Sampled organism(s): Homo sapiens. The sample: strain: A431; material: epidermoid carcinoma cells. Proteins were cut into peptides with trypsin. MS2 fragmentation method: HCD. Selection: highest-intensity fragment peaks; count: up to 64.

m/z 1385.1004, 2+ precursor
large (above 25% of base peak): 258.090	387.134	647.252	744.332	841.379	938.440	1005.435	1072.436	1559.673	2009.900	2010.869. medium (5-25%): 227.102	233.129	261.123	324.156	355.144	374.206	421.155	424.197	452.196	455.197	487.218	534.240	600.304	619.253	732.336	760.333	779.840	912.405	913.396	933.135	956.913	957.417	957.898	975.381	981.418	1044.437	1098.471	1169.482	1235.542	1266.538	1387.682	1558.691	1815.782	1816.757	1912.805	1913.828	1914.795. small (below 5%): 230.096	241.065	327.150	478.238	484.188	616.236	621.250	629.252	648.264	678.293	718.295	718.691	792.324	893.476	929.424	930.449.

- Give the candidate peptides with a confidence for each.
  C(cam)PEPYLPPPC(cam)PPEHC(cam)PPPPC(cam)QDK - 99%

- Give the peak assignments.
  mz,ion
227.102,internal-PE
230.096,a2
233.129,internal-PY-CO
258.090,b2
261.123,internal-PY
324.156,internal-PEP
355.144,internal-PPC(cam)
374.206,internal-PYL
387.134,b3
452.196,internal-PPPC(cam)
484.188,b4
487.218,internal-PEPY
600.304,internal-PEPYL
619.253,a5
647.252,b5
678.293,internal-PPC(cam)PPE
718.295,internal-PC(cam)PPEH
732.336,a6
744.332,y6
760.333,b6
779.840,y13++
841.379,y7
938.440,y8
956.913,y16++
957.417,y16++ isotope
1005.435,y17++
1098.471,y9
1235.542,y10
1558.691,y13
1815.782,y15
1912.805,y16
2009.900,y17

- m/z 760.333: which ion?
  What appears at m/z 760.333 is b6, namely the first 6 residues (CPEPYL), charge 1+.

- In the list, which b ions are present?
  b2, b3, b4, b5 and b6.

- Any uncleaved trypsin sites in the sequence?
  No, none.